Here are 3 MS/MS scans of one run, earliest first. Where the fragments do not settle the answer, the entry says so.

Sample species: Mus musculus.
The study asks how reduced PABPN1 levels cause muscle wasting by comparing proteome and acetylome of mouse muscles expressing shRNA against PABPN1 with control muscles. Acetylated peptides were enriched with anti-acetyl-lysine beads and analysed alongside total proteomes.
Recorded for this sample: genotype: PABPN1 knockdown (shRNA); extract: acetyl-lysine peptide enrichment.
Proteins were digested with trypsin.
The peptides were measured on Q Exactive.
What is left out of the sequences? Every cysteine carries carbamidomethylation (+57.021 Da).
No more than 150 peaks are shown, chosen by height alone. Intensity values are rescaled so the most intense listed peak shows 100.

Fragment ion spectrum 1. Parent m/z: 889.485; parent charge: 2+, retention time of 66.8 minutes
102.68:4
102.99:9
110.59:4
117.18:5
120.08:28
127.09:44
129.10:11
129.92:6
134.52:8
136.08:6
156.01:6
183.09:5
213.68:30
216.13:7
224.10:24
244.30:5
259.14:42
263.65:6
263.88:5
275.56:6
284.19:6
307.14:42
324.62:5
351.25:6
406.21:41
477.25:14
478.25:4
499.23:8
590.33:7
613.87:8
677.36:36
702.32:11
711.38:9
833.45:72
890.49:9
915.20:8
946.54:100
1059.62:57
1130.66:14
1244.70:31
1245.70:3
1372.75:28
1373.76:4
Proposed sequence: SK(carb)FGANAILGVSLAVCK (90%)
Neutral mass: 1776.955 Da
Peak annotations:
120.08 F immonium
129.10 y1-H2O
259.14 b2
284.19 int ILG
307.14 y2
406.21 b3
477.25 y4
478.25 y4+i
590.33 y5
677.36 y6
702.32 b7-NH3
833.45 y8
946.54 y9
1059.62 y10
1130.66 y11
1244.70 y12
1245.70 y12+i
1372.75 b14
1373.76 b14+i

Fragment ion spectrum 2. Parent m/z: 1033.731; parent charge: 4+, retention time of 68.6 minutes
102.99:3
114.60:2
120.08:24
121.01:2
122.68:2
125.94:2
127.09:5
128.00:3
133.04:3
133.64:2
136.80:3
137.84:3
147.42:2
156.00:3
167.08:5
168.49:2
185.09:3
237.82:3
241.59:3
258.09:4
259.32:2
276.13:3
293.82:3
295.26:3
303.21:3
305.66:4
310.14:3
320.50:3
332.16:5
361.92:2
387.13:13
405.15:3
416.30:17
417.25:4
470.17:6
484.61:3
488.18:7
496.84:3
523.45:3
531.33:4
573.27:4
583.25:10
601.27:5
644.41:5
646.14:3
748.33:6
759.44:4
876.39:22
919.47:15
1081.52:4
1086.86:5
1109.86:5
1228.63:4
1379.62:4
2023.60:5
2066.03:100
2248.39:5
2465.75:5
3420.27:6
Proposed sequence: CPETLFQPSFIGMESAGIHETTYN(deam)SIMK(ac)CDIDIRK (60%); alternatively CPETLFQPSFIGMESAGIHETTYNSIMK(ac)CDIDIRK with an M+1 precursor (30%)
A deamidated peptide is hard to tell from a heavier isotope of the unmodified one.
Neutral mass: 4130.895 Da
Peak annotations, taking the likeliest candidate:
120.08 F immonium
133.04 a1
258.09 b2
303.21 y2
332.16 int PSF
387.13 b3
405.15 int GMES
416.30 y3
470.17 b4-H2O
488.18 b4
531.33 y4
573.27 a5
583.25 b5-H2O
601.27 b5
644.41 y5
748.33 b6
759.44 y6
876.39 b7
919.47 y7

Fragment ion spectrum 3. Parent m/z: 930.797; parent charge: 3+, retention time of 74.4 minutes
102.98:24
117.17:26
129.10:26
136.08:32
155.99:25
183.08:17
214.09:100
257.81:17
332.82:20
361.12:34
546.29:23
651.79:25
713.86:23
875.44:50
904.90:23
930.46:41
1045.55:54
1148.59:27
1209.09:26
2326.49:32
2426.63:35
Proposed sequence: CAELEEELKTVTNNLK(ac)SLEAQAEK with an M+1 precursor (50%)
Neutral mass: 2789.369 Da (M+1 peak)
Peak annotations:
129.10 y1-H2O
361.12 b3
546.29 y5
875.44 y8
1045.55 y9